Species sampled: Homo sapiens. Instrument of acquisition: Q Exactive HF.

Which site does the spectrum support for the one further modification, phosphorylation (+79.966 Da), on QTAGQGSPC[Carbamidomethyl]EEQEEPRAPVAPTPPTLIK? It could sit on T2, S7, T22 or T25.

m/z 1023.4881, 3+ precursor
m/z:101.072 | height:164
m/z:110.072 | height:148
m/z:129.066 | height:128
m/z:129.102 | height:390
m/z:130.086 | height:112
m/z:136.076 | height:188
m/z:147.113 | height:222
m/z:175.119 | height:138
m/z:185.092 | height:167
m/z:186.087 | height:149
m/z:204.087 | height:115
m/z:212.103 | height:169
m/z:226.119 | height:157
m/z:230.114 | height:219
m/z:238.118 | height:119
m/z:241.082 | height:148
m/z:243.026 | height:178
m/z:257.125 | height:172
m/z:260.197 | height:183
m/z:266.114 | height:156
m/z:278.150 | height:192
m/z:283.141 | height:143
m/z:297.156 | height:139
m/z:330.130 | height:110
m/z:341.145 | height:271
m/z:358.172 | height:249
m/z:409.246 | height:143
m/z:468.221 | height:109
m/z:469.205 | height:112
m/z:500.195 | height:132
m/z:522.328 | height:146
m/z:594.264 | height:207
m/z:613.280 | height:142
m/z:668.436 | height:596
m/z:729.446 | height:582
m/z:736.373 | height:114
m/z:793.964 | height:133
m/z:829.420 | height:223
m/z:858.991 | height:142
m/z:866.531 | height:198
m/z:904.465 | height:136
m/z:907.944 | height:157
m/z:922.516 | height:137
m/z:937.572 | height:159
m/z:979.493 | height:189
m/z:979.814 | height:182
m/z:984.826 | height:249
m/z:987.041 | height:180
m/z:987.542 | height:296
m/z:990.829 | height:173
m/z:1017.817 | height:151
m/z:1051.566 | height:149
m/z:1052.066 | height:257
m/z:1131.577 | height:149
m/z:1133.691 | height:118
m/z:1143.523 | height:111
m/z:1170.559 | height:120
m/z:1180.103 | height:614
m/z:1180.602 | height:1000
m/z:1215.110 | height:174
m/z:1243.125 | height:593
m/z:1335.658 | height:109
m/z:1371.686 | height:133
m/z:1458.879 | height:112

Assigned site S7: QTAGQGS[Phospho]PC[Carbamidomethyl]EEQEEPRAPVAPTPPTLIK. b2 at 230.114 and b4 at 358.172 can be matched with the modification on S7, but not with it on T2. When tested against y14²⁺ at 729.446, y8 at 866.531 and y21²⁺ at 1180.103, the placement at S7 holds and the placement at T22 does not. The site that agrees with y6 at 668.436, y14²⁺ at 729.446 and y21²⁺ at 1180.103 is S7 and not T25.

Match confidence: almost certain
Annotation: a1 = 101.07; internal-AG = 129.07; y1-H2O = 129.10; y1-NH3 = 130.09; y1 = 147.11; internal-GQ = 186.09; b2-H2O = 212.10; b2 = 230.11; internal-AGQ = 257.13; y2 = 260.20; b3-H2O = 283.14; b4-NH3 = 341.15; b4 = 358.17; internal-PPTL = 409.25; b5-H2O = 468.22; b5-NH3 = 469.21; internal-PPTLI = 522.33; y6 = 668.44; y14²⁺ = 729.45; y15²⁺ = 793.96; y8 = 866.53; y17²⁺ = 922.52; y9 = 937.57; y18²⁺ = 987.04; y18²⁺+i = 987.54; prec-H3PO4³⁺ = 990.83; prec-NH3³⁺ = 1017.82; y19²⁺ = 1051.57; y19²⁺+i = 1052.07; y20²⁺ = 1131.58; y11 = 1133.69; y21²⁺ = 1180.10; y21²⁺+i = 1180.60; y23-H3PO4²⁺ = 1243.13; y25-H3PO4²⁺ = 1335.66